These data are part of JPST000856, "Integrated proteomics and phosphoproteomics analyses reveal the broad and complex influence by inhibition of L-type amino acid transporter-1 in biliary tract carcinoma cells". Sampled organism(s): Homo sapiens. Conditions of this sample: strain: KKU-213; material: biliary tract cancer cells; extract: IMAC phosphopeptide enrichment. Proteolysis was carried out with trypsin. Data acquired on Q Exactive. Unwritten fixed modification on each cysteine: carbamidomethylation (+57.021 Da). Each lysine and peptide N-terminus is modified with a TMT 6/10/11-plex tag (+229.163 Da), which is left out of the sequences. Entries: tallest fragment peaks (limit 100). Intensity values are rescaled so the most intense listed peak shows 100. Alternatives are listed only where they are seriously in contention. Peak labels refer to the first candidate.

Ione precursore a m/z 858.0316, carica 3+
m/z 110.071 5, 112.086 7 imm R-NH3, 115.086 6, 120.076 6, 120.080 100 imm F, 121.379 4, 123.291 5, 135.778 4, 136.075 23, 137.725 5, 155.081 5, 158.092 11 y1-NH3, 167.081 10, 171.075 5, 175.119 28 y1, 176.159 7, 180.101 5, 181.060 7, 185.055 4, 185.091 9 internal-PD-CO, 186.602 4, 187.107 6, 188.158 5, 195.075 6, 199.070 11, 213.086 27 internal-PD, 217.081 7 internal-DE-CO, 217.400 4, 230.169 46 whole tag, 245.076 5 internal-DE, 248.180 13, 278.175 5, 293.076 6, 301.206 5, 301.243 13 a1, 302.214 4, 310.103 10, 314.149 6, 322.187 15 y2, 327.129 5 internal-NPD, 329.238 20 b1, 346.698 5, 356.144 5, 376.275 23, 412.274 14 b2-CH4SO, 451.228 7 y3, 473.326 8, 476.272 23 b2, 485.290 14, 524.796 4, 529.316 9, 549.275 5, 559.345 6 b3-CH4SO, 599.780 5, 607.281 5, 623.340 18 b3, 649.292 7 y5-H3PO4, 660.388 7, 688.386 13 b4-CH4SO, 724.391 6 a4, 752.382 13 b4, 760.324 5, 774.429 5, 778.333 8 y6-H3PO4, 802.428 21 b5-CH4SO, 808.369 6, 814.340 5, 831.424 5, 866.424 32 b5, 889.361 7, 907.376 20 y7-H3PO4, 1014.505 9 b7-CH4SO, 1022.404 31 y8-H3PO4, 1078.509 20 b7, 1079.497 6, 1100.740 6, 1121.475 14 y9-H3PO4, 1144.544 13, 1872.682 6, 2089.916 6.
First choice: VM[Oxidation]FENPDFQVDEES[Phospho]EEFR
Probability: 99%
Lower-ranked matches: none close
PTMs: oxidation on M2 and phosphorylation on S14
Molecular formula: C106[13C]4H160N24[15N]O42PS
Calculated monoisotopic mass: 2571.0716 Da
Error: +0.5 ppm
Protein match: Nucleolar protein 10 (NOL10, Q9BSC4)
Observed mass: 2571.073 Da